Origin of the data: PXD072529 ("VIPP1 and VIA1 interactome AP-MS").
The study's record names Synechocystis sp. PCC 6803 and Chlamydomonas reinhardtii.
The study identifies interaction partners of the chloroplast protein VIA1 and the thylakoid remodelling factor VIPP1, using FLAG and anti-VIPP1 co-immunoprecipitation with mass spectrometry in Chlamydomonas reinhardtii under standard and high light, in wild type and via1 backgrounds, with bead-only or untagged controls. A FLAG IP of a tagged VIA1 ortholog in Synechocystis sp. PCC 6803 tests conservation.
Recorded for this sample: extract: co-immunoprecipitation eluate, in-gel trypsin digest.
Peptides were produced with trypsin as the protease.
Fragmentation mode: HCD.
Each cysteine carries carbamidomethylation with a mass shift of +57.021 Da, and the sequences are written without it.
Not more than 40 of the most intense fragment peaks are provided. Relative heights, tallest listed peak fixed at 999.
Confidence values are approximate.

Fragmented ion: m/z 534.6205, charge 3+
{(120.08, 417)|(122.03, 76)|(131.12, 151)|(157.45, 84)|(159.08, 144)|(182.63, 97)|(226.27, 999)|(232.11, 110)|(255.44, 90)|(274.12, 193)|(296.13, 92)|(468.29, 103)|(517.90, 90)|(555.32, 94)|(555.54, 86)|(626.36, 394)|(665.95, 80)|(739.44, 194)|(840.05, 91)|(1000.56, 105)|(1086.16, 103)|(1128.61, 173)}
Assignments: 468.29 -> y(4), 555.32 -> y(5) +S, 626.36 -> y(6) +A, 739.44 -> y(7) +I, 1000.56 -> y(10) +GGF, 1128.61 -> y(12) +GA, 274.12 -> b(2) +IC, 159.08 -> int. TG, 296.13 -> int. ASH, 120.08 -> Imm-F
Best match: ICVTGAGGFIASHLAK
Chance of being right: 90%
Modified residues: only the fixed ones; Monoisotopic mass: 1600.8395 Da; Precursor mass error: +0.1 ppm; Bond coverage: 7 of 15; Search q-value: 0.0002; Precursor neutral mass: 1600.840 Da; Residues the ladder does not order: I1-C2, V3-T4, G5-A6, G7-F9, H13-K16